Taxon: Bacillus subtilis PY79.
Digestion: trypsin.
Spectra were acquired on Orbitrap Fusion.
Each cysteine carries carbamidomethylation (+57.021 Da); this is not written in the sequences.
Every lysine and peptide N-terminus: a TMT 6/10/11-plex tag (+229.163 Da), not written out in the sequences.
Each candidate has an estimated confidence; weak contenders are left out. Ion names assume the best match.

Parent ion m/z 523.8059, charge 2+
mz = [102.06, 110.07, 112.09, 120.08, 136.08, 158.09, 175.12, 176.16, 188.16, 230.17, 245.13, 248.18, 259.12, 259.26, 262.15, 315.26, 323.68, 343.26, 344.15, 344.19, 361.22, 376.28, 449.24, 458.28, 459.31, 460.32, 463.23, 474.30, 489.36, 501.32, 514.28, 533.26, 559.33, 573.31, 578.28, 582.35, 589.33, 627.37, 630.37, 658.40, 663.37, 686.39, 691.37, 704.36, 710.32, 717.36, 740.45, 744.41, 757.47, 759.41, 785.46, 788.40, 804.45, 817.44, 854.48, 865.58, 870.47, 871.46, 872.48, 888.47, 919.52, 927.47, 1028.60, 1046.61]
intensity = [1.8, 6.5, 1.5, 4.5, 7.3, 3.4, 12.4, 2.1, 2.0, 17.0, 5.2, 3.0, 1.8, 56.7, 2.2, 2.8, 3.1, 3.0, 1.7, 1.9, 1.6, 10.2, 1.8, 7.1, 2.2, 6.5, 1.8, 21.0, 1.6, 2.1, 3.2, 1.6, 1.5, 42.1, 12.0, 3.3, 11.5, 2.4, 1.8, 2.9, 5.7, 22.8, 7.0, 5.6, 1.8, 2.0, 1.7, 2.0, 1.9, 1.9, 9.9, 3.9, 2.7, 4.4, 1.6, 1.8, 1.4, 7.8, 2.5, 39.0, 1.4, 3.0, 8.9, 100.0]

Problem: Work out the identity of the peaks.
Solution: 175.12 y1; 262.15 y2; 361.22 y3; 474.30 y4; 589.33 y5; 704.36 y6; 343.26 b1; 458.28 b2; 573.31 b3; 686.39 b4; 785.46 b5; 158.09 y1-NH3; 245.13 y2-NH3; 344.19 y3-NH3; 854.48 b6-H2O; 315.26 a1; 658.40 a4; 757.47 a5; 1046.61 prec; 344.15 DDI internal; 112.09 Imm-R-NH3; 230.17 whole tag

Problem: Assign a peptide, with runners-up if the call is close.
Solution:
  LDDIVSR, probability 99%